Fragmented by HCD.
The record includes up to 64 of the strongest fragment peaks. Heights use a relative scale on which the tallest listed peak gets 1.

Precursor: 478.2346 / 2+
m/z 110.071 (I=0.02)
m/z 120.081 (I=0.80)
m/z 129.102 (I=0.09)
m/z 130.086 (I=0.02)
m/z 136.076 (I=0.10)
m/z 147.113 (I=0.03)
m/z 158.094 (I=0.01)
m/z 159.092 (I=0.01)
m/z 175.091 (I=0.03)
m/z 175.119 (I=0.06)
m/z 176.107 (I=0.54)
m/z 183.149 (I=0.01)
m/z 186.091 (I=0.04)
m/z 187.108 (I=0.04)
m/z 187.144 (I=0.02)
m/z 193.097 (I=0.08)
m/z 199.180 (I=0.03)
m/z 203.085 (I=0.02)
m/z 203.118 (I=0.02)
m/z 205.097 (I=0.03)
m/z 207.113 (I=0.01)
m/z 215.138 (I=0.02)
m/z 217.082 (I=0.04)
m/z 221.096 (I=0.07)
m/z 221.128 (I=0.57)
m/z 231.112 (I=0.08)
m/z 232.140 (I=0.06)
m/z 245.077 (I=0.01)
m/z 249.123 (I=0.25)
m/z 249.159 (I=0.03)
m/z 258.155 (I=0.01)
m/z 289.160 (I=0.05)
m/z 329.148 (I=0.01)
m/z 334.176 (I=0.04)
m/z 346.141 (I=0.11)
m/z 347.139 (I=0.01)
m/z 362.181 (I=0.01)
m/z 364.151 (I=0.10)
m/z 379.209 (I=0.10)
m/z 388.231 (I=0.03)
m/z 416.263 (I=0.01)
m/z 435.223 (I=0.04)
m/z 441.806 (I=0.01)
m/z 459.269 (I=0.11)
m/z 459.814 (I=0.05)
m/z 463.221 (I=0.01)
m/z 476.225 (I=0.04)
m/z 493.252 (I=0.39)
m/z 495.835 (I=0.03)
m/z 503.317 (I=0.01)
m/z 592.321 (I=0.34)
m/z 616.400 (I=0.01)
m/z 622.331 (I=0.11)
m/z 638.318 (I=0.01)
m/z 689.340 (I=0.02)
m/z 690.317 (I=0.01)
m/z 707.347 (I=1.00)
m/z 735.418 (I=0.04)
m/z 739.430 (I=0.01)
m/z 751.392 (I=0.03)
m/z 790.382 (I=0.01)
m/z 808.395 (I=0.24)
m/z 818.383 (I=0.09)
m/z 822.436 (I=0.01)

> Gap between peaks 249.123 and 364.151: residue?
The peaks are 115.028 apart, matching asparagine (N) with deamidation with residue mass 115.027.

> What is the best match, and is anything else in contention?
FTN[Deamidated]VNFGR [confident, 99%]

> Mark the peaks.
120.08 imm F | 158.09 y1-NH3+ | 175.12 y1+ | 205.10 int. FG | 217.08 int. TN[Deamidated] | 221.13 a2+ | 231.11 b2-H2O+ | 232.14 y2+ | 249.12 b2+ | 329.15 int. N[Deamidated]VN | 346.14 b3-H2O+ | 362.18 y3-NH3+ | 364.15 b3+ | 379.21 y3+ | 435.22 a4+ | 463.22 b4+ | 476.23 y4-NH3+ | 493.25 y4+ | 592.32 y5+ | 690.32 y6-NH3+ | 707.35 y6+ | 790.38 y7-H2O+ | 808.40 y7+

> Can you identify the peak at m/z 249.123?
The ion observed at m/z 249.123 is b2+. It represents the first 2 residues (FT), charge 1+.